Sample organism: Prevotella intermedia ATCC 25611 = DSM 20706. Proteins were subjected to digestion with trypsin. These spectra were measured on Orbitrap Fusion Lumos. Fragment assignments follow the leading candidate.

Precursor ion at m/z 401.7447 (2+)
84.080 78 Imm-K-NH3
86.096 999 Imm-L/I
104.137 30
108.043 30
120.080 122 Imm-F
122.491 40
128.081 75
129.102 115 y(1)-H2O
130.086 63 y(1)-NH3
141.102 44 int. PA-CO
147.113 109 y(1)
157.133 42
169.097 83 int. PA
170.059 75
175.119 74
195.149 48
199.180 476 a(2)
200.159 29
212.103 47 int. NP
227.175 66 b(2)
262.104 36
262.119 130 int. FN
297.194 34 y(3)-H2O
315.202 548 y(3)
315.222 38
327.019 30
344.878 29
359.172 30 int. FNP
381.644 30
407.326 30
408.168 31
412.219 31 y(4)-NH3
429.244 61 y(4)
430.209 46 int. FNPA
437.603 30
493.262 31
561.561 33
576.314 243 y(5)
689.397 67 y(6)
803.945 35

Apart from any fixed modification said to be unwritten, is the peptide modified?
No.

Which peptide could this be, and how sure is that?
LIFNPAK
Est. probability: 0.99
Close rivals: none close

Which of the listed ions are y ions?
y1, y3, y4, y5 and y6.